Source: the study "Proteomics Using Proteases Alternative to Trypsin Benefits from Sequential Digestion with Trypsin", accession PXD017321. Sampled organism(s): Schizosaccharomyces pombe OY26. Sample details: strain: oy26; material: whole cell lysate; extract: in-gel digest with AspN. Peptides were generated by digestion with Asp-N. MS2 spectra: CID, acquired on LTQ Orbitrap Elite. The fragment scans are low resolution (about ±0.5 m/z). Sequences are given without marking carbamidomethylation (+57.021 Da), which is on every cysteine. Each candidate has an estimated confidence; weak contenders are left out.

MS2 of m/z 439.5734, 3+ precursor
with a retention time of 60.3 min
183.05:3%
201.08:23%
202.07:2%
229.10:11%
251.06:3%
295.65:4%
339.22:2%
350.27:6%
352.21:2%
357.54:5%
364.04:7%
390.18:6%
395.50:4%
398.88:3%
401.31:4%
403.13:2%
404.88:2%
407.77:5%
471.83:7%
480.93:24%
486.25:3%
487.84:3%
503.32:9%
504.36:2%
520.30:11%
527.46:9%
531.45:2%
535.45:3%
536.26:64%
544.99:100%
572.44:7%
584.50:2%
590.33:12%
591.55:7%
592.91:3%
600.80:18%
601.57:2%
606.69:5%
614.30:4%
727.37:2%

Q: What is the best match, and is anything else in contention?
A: DLQEKLSLKEN
Confidence: 99%

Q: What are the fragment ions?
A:
201.08	a2
229.10	b2
295.65	y5²⁺
339.22	b3-H2O
390.18	y3
480.93	y8²⁺
503.32	y4
504.36	y4+i
536.26	y9-H2O²⁺ or y9-NH3²⁺
544.99	y9²⁺
590.33	y5
614.30	b5
727.37	b6

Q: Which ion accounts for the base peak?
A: m/z 544.99 is y9²⁺: the last 9 residues (QEKLSLKEN), charge 2+.

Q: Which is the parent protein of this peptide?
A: Methionine aminopeptidase 2 (fma2, O60085), residues 13 to 23.

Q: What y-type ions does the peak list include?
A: y3, y4, y5, y8 and y9.